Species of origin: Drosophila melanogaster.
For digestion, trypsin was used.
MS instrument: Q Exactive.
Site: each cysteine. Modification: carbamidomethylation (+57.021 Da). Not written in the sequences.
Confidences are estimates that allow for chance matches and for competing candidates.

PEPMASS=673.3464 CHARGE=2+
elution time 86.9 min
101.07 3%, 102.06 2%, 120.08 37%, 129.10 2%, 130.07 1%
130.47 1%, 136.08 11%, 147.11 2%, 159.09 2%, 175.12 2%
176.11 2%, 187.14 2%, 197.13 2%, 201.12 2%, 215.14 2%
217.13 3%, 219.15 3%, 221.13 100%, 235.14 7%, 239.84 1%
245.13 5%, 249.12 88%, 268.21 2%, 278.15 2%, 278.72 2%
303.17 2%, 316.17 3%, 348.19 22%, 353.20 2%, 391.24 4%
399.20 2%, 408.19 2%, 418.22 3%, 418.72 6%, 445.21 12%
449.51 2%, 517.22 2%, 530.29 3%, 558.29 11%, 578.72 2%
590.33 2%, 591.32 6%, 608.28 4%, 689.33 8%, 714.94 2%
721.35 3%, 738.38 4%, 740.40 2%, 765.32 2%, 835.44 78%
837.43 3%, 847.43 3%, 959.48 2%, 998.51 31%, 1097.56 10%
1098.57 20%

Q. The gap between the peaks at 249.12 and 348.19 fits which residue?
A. The two peaks differ by 99.07; this matches valine (V), residue mass 99.07.

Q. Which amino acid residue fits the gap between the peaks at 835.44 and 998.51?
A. Delta = 163.07; match: tyrosine (Y) (residue mass 163.06).

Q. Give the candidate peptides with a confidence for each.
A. TFVYPFAELMK
Posterior probability: 0.99
Other contenders: none found

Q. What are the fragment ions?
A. 221.13 a2, 249.12 b2, 835.44 y7, 120.08 imm(F), 998.51 y8, 348.19 b3, 445.21 int(PFAE), 136.08 imm(Y), 558.29 int(PFAEL), 1097.56 y9, 689.33 int(PFAELM), 591.32 y5, 245.13 int(PF), 738.38 y6, 391.24 y3, 418.22 y7^2, 721.35 y6-17, 316.17 int(PFA), 217.13 int(PF-28), 147.11 y1, 129.10 y1-18, 278.15 y2, 102.06 imm(E)